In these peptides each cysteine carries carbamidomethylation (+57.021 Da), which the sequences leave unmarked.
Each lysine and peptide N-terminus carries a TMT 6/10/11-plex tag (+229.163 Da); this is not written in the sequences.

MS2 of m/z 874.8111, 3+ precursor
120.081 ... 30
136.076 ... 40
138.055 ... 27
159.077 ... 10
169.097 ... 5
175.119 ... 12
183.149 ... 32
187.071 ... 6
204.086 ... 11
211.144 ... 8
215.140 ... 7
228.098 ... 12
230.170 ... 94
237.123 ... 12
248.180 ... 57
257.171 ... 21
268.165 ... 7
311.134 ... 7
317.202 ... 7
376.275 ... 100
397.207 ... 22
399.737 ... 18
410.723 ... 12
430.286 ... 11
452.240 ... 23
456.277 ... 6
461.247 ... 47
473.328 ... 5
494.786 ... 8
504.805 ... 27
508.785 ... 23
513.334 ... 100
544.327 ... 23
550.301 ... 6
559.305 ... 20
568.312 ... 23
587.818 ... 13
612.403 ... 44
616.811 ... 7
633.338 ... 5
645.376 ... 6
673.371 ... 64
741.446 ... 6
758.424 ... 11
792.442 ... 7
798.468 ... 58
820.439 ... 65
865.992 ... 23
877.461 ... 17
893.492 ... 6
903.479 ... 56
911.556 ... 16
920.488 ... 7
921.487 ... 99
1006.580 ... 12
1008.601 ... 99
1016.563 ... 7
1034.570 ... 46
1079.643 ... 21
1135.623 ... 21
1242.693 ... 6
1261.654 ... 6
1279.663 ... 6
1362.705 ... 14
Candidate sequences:
1) SLNEFTITGSTYAPIGEVHK: 0.99
Modified residues: only the fixed ones; Formula: C113[13C]8H190N26[15N]2O36; Calculated monoisotopic mass: 2621.4107 Da; Bond coverage: 18 of 19; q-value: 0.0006; Protein: Sarcoplasmic/endoplasmic reticulum calcium ATPase 2 (ATP2A2, P16615); Organism: Homo sapiens; Neutral mass: 2621.411 Da; Peptide ends: one end was not made by the enzyme; Order not shown by the fragments: G9-S10
What each peak is:
120.081 Imm-F
136.076 Imm-Y
159.077 internal TG
169.097 internal AP
183.149 internal PI-CO
187.071 internal GE
211.144 internal PI
215.140 internal TI
230.170 tag ion
257.171 y2++
268.165 internal PIG
317.202 b1
376.275 y1
397.207 internal PIGE
399.737 y5++
430.286 b2
456.277 y6++
504.805 y7++
513.334 y2
544.327 b3
612.403 y3
633.338 internal PIGEVH
645.376 a4
673.371 b4
741.446 y4
792.442 a5
798.468 y5
820.439 b5
893.492 a6
903.479 b6-H2O
911.556 y6
921.487 b6
1006.580 a7
1008.601 y7
1016.563 b7-H2O
1034.570 b7
1079.643 y8
1135.623 b8
1242.693 y9
1261.654 b10-H2O
1279.663 b10
1362.705 b11-H2O

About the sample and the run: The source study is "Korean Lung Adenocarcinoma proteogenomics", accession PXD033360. The analysed material came from Homo sapiens. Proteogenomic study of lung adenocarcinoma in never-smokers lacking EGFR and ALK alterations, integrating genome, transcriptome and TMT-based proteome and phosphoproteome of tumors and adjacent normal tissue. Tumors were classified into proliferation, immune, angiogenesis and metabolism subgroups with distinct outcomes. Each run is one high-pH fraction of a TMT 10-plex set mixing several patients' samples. Sample conditions: material: lung tissue; clinical group: never-smoker lung adenocarcinoma without EGFR or ALK alteration; extract: tryptic peptides, high-pH reversed-phase fraction, global proteome; fraction: 2. enzyme=trypsin. Data were collected with HCD fragmentation on Q Exactive.